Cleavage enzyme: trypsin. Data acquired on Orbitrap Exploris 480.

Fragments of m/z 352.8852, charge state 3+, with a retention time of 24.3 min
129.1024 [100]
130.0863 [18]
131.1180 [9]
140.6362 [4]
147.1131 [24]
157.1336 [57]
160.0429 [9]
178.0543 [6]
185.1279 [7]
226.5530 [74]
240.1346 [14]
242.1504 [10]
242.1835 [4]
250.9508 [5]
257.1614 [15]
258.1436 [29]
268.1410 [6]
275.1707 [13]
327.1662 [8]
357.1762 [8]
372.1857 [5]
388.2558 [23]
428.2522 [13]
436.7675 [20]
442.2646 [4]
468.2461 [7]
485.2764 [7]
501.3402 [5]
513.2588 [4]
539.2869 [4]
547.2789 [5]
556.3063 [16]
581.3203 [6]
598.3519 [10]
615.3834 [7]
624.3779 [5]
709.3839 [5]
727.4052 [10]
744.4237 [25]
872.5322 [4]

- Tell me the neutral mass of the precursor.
  1055.634 Da, found by subtracting 1.00728 from the m/z and multiplying the difference by 3.

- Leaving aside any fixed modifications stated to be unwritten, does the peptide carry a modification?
  The answer is no.

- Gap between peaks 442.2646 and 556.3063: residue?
  Spacing 114.0417 -> asparagine (N), residue mass 114.0429.

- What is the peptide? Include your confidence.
  - AIKENLLQK (0.99)

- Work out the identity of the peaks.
  * 147.1131 = y_1
* 275.1707 = y_2
* 388.2558 = y_3
* 501.3402 = y_4
* 615.3834 = y_5
* 744.4237 = y_6
* 872.5322 = y_7
* 436.7675 = y_7^2+
* 185.1279 = b_2
* 442.2646 = b_4
* 556.3063 = b_5
* 129.1024 = y_1-H2O
* 130.0863 = y_1-NH3
* 257.1614 = y_2-H2O
* 258.1436 = y_2-NH3
* 598.3519 = y_5-NH3
* 727.4052 = y_6-NH3
* 428.2522 = y_7-NH3^2+
* 539.2869 = b_5-NH3
* 157.1336 = a_2
* 242.1504 = internal-LQ
* 357.1762 = internal-ENL
* 372.1857 = internal-KEN